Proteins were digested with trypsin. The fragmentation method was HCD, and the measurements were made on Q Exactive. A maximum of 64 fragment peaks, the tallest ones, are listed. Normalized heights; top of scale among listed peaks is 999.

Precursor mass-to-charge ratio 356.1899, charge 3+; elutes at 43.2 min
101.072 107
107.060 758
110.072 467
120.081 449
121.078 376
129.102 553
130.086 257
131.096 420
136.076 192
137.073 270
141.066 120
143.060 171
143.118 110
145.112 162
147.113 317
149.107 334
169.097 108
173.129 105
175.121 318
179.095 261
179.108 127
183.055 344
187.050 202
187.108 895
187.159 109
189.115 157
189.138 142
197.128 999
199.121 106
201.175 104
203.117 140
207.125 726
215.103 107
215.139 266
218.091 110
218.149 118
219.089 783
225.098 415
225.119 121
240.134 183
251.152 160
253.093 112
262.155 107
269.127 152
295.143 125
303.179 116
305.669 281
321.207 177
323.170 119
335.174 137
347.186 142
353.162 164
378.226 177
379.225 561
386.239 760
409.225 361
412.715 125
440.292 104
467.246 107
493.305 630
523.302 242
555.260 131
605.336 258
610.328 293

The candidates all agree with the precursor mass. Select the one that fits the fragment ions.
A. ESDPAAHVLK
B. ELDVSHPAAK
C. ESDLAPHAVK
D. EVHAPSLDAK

B

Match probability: 0.99
Peak assignments:
147.113,y(1)
218.149,y(2)
386.239,y(4)
523.302,y(5)
262.155,y(5)++
610.328,y(6)
305.669,y(6)++
412.715,y(8)++
129.102,y(1)-H2O
130.086,y(1)-NH3
225.119,b(2)-H2O
215.139,a(2)
110.072,H immonium